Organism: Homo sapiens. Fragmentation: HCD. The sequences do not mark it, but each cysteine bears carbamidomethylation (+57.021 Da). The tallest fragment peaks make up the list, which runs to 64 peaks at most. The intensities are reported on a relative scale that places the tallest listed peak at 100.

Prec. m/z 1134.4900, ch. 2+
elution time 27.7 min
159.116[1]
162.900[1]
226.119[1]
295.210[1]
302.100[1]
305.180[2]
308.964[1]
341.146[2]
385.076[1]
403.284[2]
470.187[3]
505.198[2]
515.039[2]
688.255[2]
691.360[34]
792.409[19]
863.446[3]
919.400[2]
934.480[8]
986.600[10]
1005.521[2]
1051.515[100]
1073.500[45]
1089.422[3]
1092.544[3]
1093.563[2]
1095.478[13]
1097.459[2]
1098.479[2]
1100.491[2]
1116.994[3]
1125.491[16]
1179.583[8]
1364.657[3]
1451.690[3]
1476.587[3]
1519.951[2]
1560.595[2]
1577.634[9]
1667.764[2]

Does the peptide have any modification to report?
No, nothing to report.

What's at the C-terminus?
The residue is lysine (K).

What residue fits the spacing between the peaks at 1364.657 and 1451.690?
It works out to 87.033, which fits serine (S) (residue mass 87.032).

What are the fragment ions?
y3 +GTK (305.180), y7 (691.360), y8 +T (792.409), y9 +A (863.446), y10 +A (934.480), y11 +A (1005.521), y12 +S (1092.544), y13 +S (1179.583), y15 +GQ (1364.657), y16 +S (1451.690), y18 +SE (1667.764), b2 +PQ (226.119), b3 +D (341.146), b4 +E (470.187), b6 +MS (688.255), b10 (1089.422), b15 (1476.587), b16 +T (1577.634), b16-NH3 (1560.595), precursor-H2O(2+) (1125.491)

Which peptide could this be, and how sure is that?
PQDEMSESGQSSAAATPSTTGTK [probable]